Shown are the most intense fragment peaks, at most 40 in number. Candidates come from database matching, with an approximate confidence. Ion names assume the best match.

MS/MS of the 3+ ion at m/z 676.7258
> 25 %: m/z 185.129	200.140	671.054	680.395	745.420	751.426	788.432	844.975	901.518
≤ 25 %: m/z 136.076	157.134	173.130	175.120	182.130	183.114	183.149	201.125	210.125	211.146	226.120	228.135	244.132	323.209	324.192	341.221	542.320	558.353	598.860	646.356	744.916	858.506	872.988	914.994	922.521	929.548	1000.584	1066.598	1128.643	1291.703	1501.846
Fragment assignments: 175.120 [y1+ +R] | 745.420 [y6+] | 858.506 [y7+ +I] | 929.548 [y8+ +A] | 1000.584 [y9+ +A] | 1128.643 [y10+ +Q] | 1291.703 [y11+ +Y] | 646.356 [y11++] | 1501.846 [y13+ +PI] | 751.426 [y13++] | 872.988 [y16++ +GSV] | 922.521 [y17++ +V] | 185.129 [b2+ +IA] | 341.221 [b4+ +VG] | 323.209 [b4-H2O+] | 157.134 [a2+] | 671.054 [precursor-NH3+++] | 183.149 [int. PI-CO] | 211.146 [int. PI] | 226.120 [int. VGS-H2O] | 228.135 [int. AVG] | 244.132 [int. VGS] | 136.076 [immonium Y]
Sequences that fit:
1. IAVGSVPIYQAAIEAIEKR, almost certain, 99%
Modified residues: none
Elemental formula: C92H154N24O27
Calculated monoisotopic mass: 2027.1415 Da
Precursor error: +6.9 ppm
Bond coverage: 11 of 18
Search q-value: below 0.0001

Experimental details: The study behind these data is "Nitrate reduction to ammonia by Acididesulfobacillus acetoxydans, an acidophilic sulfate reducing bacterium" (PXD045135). The sample was taken from Acididesulfobacillus acetoxydans. Experimental condition: strain: DSM 29876; material: cells; medium: anoxic basal medium with glycerol and yeast extract; time: mid-exponential phase; treatment: nitrate as electron acceptor (20 mM nitrate). Digestion of the proteins employed trypsin. Peptides were fragmented with HCD and the spectra were recorded on Orbitrap Exploris 480.